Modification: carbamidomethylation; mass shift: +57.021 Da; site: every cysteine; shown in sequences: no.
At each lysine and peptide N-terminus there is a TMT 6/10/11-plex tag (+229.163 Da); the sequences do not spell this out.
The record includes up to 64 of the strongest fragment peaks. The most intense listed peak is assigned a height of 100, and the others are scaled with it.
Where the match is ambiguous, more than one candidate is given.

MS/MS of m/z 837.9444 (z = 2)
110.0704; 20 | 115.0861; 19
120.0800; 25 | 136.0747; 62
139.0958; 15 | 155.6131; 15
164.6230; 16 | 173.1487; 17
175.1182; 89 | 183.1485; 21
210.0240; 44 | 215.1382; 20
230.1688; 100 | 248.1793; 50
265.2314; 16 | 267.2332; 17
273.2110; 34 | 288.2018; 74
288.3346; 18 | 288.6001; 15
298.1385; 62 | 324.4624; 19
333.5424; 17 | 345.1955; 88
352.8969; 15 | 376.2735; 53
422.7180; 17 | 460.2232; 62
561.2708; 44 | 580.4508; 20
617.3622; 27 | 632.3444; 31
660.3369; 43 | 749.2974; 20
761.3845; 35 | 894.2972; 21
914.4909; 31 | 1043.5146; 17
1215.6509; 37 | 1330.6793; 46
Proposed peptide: N[+0.9840]DTVTPAELSELR
Probability: 0.99
Elemental formula: C68[13C]4H120N17[15N]O27 | Precursor error: +4.0 ppm | Explained intensity: 55% | Cleavages seen: 8 of 12 | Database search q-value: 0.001 | Source protein: Phosphatidylinositol 4-kinase alpha (PI4KA, P42356) | Location: 853-865
Assignments: 175.1182 is y1, 230.1688 is intact tag, 288.2018 is y2, 298.1385 is int(PAE), 345.1955 is b1, 460.2232 is b2, 561.2708 is b3, 617.3622 is y5, 632.3444 is a4, 660.3369 is b4, 761.3845 is b5, 914.4909 is y8, 1215.6509 is y11, 1330.6793 is y12

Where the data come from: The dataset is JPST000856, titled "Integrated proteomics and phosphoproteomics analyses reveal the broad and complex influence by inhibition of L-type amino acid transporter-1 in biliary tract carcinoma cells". The sample under study is from Homo sapiens. Experimental condition: strain: KKU-055; material: biliary tract cancer cells; extract: whole proteome. Digestion was done with trypsin. MS instrument: Q Exactive.